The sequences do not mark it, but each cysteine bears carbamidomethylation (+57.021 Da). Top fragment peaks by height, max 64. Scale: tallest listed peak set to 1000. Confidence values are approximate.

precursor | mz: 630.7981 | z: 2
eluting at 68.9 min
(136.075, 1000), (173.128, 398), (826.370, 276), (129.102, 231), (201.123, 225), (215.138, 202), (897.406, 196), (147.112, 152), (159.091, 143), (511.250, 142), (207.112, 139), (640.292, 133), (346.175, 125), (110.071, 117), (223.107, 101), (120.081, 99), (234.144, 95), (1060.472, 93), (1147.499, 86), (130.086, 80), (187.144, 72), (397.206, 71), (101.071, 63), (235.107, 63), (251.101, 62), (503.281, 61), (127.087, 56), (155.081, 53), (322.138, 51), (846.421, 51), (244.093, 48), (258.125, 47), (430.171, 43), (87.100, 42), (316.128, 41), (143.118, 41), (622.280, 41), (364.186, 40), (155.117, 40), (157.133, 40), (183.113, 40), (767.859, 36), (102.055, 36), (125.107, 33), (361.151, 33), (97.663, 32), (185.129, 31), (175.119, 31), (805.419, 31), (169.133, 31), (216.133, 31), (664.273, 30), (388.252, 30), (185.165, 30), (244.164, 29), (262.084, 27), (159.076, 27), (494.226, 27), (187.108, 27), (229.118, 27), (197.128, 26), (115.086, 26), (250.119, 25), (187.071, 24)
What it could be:
* LSYAWENYSK - 99%
Modifications: none
Molecular formula: C59H81N13O18
Mass error: -0.5 ppm
Matched intensity: 74%
Bond coverage: 9 of 9
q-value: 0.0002
Peak labels: imm Y = 136.075 | a2 = 173.128 | y6 = 826.370 | y1-H2O = 129.102 | b2 = 201.123 | y7 = 897.406 | y1 = 147.112 | imm W = 159.091 | y4 = 511.250 | int YA-CO = 207.112 | y5 = 640.292 | b3-H2O = 346.175 | int SY-CO = 223.107 | y2 = 234.144 | y8 = 1060.472 | y9 = 1147.499 | y1-NH3 = 130.086 | y3 = 397.206 | int YA = 235.107 | int SY = 251.101 | int SYA = 322.138 | int EN = 244.093 | int AW = 258.125 | int WEN = 430.171 | int WE = 316.128 | p-NH3++ = 622.280 | b3 = 364.186 | b2-H2O = 183.113 | imm E = 102.055 | y2-H2O = 216.133 | y4-NH3 = 494.226

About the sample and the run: Digestion: trypsin. Peptides were fragmented with HCD and the spectra were recorded on Q Exactive Plus.